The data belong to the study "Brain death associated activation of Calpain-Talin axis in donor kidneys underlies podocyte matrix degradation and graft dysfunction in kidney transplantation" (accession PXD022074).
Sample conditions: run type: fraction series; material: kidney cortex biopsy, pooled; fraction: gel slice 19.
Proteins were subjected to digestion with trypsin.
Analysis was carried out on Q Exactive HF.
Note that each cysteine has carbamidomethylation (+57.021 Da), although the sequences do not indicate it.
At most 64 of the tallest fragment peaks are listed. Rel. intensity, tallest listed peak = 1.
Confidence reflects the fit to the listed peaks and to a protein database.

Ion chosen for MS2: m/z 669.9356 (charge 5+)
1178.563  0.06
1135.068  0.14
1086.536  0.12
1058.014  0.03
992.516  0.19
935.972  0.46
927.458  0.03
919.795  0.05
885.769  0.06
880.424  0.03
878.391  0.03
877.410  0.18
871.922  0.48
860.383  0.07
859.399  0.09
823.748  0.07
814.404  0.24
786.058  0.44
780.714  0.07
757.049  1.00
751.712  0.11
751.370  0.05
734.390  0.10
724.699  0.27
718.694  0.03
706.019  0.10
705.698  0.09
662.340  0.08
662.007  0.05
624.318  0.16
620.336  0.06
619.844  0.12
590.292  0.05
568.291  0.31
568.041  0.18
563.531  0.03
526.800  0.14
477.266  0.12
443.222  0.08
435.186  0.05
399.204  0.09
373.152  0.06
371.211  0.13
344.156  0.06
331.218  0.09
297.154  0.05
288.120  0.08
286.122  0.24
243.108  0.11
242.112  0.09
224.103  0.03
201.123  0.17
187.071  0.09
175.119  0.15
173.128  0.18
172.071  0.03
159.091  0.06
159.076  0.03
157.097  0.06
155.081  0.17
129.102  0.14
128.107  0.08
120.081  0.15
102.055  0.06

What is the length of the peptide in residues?
Its length is 31 residues.

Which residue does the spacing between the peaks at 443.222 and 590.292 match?
The interval measures 147.070 and matches phenylalanine (F), residue mass 147.068.

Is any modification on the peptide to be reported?
No.

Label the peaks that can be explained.
102.055 Imm-E | 120.081 Imm-F | 155.081 int(PG) | 159.076 int(TG) | 159.091 Imm-W | 172.071 int(NG) | 173.128 a(2) | 175.119 y(1) | 187.071 int(GE) | 201.123 b(2) | 224.103 int(SPG-18) | 242.112 int(SPG) | 243.108 int(NGA) | 286.122 int(PGM) | 288.120 int(TGE) | 297.154 b(3)-18 | 331.218 y(2) | 344.156 int(TNGA) | 373.152 int(SPGM) | 399.204 int(PGMI) | 435.186 int(FTGE) | 443.222 b(5) | 477.266 y(8)^2 | 526.800 y(9)^2 | 590.292 b(6) | 619.844 y(10)^2 | 624.318 y(16)^3 | 662.007 y(17)^3 | 662.340 y(17)^3 iso1 | 705.698 y(18)^3 | 724.699 y(19)^3 | 734.390 y(13)^2 | 757.049 y(20)^3 | 786.058 y(21)^3 | 814.404 y(14)^2 | 823.748 y(22)^3 | 859.399 b(9)-18 | 860.383 b(9)-17 | 871.922 y(15)^2 | 877.410 b(9) | 885.769 y(24)^3 | 927.458 y(16)-17^2 | 935.972 y(16)^2 | 992.516 y(17)^2 | 1058.014 y(18)^2 | 1086.536 y(19)^2 | 1135.068 y(20)^2 | 1178.563 y(21)^2

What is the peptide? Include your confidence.
VTNGAFTGEISPGMIKDCGATWVVLGHSERR (confidence 99%)

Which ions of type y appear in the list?
y1, y2, y8, y9, y10, y13, y14, y15, y16, y17, y18, y19, y20, y21, y22 and y24.

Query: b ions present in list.
b2, b5, b6 and b9.